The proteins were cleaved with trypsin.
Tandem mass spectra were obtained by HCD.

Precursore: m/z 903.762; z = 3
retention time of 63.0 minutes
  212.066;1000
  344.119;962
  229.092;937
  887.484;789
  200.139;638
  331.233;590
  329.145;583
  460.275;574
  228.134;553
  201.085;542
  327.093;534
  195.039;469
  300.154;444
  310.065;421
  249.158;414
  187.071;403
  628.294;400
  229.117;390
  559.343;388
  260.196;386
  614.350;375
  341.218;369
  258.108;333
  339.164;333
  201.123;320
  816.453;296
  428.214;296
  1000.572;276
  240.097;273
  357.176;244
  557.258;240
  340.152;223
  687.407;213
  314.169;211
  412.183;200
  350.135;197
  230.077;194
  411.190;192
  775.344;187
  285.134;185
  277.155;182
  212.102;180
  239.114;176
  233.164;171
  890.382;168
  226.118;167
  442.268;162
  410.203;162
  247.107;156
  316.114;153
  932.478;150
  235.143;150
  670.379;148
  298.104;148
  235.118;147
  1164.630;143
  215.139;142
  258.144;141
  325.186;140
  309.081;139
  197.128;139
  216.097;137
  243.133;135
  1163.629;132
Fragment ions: 260.196 -> y2 +IK, 331.233 -> y3 +A, 460.275 -> y4 +E, 559.343 -> y5 +V, 687.407 -> y6 +Q, 887.484 -> y8 +AE, 1000.572 -> y9 +L, 1163.629 -> y10 +Y, 229.092 -> b2 +NN, 344.119 -> b3 +D, 442.268 -> y4-H2O, 670.379 -> y6-NH3, 212.066 -> b2-NH3, 327.093 -> b3-NH3, 298.104 -> int(EGE-H2O), 300.154 -> int(IEG), 314.169 -> int(LAE), 316.114 -> int(EGE), 329.145 -> int(AEQ), 339.164 -> int(EQV-H2O), 350.135 -> int(GEY), 357.176 -> int(EQV), 428.214 -> int(AEQV), 1164.630 -> y10 13C
Sequences that fit: {"NNDLEM(ox)THFIEGEYLAEQVEAIK": 0.98}
Modified residues: oxidation on M6 | Molecular formula: C118H181N29O42S | Share of listed intensity explained: 49% | Bonds covered: 10 of 22 | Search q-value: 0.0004 | Order taken from the database: L4-E13, A16-E17, I22-K23